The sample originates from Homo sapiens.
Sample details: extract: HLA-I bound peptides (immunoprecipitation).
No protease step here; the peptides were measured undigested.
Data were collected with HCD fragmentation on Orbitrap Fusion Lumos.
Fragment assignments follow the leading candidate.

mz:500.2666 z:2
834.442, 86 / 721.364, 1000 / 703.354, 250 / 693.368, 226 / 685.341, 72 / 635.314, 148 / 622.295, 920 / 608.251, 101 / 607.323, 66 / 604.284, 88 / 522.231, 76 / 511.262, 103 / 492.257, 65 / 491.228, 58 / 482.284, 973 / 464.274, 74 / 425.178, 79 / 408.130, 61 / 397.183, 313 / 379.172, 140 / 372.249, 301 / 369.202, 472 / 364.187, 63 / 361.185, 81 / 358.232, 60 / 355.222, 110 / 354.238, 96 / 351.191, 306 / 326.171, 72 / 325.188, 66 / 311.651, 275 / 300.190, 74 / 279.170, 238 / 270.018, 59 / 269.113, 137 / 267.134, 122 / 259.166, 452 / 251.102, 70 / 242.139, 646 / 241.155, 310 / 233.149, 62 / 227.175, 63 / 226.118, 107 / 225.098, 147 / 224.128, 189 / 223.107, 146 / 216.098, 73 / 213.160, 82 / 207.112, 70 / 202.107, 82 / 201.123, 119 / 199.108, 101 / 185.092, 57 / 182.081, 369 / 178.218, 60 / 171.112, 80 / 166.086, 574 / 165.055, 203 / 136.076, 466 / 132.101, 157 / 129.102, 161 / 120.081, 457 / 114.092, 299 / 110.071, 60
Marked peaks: 110.071 -> Imm-H; 120.081 -> Imm-F; 166.086 -> y1; 225.098 -> b2; 279.170 -> y2; 311.651 -> b6^2; 325.188 -> internal-PQV; 361.185 -> b7^2; 379.172 -> b4-H2O; 397.183 -> b4; 604.284 -> b6-H2O; 622.295 -> b6; 693.368 -> a7; 703.354 -> b7-H2O; 721.364 -> b7; 834.442 -> b8
Peptide call: SHTAPQVLF
How sure: confident, 99%
Modifications: none
Formula: C46H70N12O13
Calculated monoisotopic mass: 998.5185 Da
Mass error: +0.1 ppm
Matched intensity: 38%
Cleavages seen: 5 of 8
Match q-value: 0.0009
Taxon: Homo sapiens
Neutral mass: 998.519 Da
Residues whose order the peaks leave open: S1-H2, T3-A4, P5-Q6